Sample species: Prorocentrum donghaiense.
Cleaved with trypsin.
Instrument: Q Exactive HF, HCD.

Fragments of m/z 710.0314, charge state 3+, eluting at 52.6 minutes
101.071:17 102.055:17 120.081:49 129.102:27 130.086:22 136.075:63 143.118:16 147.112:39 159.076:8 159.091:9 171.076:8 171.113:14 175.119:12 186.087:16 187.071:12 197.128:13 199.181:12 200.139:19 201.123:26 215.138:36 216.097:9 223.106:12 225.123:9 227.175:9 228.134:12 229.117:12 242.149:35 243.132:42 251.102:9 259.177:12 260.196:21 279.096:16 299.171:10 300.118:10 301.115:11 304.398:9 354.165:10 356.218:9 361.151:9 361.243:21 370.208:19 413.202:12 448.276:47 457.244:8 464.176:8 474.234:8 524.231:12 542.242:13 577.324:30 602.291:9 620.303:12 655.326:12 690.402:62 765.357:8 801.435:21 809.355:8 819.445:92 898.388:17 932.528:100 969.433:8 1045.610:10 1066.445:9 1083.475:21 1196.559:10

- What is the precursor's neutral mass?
  (m/z − 1.00728) × 3 = 2127.072 Da.

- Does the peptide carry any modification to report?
  No.

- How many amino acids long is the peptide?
  Number of residues: 19.

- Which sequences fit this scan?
  1. AGIQSYYDANILELESTIK | firm

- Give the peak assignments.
  101.071 [a(2)]; 102.055 [Imm-E]; 129.102 [y(1)-H2O]; 130.086 [y(1)-NH3]; 136.075 [Imm-Y]; 143.118 [GI-CO internal]; 147.112 [y(1)]; 159.076 [DA-CO internal]; 171.113 [GI internal]; 186.087 [AN internal]; 187.071 [DA internal]; 197.128 [TI-H2O internal]; 199.181 [IL-CO internal]; 200.139 [NI-CO internal]; 215.138 [TI internal]; 216.097 [QS internal]; 223.106 [SY-CO internal]; 225.123 [LE-H2O internal]; 227.175 [IL internal]; 228.134 [NI internal]; 242.149 [b(3)]; 243.132 [LE internal]; 251.102 [SY internal]; 260.196 [y(2)]; 279.096 [YD internal]; 299.171 [GIQ internal]; 301.115 [DAN internal]; 356.218 [ILE internal]; 361.243 [y(3)]; 370.208 [b(4)]; 448.276 [y(4)]; 457.244 [b(5)]; 464.176 [YDAN internal]; 577.324 [y(5)]; 602.291 [b(6)-H2O]; 620.303 [b(6)]; 690.402 [y(6)]; 765.357 [b(7)-H2O]; 801.435 [y(7)-H2O]; 819.445 [y(7)]; 898.388 [b(8)]; 932.528 [y(8)]; 969.433 [b(9)]; 1045.610 [y(9)]; 1066.445 [b(10)-NH3]; 1083.475 [b(10)]; 1196.559 [b(11)]